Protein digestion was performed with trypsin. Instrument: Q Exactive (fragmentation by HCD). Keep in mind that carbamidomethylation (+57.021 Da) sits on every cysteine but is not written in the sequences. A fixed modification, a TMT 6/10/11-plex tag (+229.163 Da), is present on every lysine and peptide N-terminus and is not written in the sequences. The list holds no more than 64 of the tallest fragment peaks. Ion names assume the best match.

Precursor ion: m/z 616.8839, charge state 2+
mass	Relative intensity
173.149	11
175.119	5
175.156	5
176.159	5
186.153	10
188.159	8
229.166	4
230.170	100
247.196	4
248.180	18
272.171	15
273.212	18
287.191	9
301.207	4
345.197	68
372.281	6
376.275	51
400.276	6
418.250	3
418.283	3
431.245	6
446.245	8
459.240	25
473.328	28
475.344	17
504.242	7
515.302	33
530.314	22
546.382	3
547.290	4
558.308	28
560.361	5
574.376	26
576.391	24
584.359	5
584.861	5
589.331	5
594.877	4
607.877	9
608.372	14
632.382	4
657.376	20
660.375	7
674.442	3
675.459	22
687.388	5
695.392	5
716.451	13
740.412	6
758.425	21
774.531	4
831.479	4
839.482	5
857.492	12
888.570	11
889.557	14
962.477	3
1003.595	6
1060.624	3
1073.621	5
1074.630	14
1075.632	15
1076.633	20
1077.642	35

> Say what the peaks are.
y(1) +K (376.275); y(2) +V (475.344); y(3) +T (576.391); y(4) +V (675.459); y(5) +V (774.531); y(6) +N (888.570); b(1) +D (345.197); b(2) +N (459.240); b(3) +V (558.308); b(4) +V (657.376); b(5) +T (758.425); b(6) +V (857.492); b(5)-H2O (740.412); b(6)-H2O (839.482); a(2) (431.245); a(3) (530.314); p-H2O²⁺ (607.877); p-NH3²⁺ (608.372); intact tag (230.170)

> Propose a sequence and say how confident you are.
{"DNVVTVK": 0.99}

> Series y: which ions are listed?
y1, y2, y3, y4, y5 and y6.

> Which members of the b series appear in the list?
b1, b2, b3, b4, b5 and b6.